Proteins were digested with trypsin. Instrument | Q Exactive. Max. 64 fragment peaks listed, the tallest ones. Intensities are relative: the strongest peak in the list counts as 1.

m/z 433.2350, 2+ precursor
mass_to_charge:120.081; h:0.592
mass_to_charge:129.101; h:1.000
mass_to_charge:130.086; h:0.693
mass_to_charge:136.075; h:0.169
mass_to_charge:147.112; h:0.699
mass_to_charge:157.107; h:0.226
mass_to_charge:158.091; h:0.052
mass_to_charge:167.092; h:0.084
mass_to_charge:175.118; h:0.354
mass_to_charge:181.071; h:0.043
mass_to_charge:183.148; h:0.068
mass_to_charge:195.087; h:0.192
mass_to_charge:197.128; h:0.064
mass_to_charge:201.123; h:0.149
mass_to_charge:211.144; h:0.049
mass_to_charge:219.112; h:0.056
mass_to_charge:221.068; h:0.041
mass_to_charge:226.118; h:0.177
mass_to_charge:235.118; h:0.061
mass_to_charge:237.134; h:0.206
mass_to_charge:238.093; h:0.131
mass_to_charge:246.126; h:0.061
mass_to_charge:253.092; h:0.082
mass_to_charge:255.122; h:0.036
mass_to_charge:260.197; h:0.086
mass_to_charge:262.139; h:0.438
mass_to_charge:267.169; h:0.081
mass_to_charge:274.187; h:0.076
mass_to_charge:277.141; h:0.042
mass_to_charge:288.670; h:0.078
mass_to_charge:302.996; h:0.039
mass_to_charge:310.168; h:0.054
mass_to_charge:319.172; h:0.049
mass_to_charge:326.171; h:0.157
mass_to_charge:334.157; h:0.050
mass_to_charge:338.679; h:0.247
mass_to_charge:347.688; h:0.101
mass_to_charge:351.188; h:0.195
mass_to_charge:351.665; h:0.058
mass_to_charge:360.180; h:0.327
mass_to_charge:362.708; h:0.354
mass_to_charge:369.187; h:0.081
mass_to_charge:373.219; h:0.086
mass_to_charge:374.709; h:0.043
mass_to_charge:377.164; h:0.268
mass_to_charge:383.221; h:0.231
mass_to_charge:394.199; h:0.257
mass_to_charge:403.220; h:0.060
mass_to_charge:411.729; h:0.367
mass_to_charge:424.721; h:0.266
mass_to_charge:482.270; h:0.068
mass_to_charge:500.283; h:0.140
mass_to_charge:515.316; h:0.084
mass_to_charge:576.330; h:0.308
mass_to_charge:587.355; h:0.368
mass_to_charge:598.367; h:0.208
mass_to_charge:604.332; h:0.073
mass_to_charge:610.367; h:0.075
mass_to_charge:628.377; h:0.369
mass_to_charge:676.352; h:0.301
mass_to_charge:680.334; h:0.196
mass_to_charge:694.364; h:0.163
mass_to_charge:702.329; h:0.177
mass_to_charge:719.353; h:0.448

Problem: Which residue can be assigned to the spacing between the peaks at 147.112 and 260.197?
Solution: The step is 113.085; leucine or isoleucine (L/I) has residue mass 113.084 and matches it.

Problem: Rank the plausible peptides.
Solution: STTSQTIK
Chance of being right: 0.85
Alternative assignments: other - 0.15

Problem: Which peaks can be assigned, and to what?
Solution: 129.101 is y1-H2O, 130.086 is y1-NH3, 147.112 is y1, 260.197 is y2, 262.139 is a3, 288.670 is y5++, 377.164 is b4, 424.721 is p-NH3++, 576.330 is y5, 702.329 is b7-NH3, 719.353 is b7

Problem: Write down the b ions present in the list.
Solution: b4 and b7.

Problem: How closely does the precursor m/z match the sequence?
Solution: The error is +0.2 ppm relative to the theoretical m/z of 433.2349.

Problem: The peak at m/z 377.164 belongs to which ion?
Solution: Ion: b4. m/z: 377.164. Corresponds to the first 4 residues (STTS), charge 1+.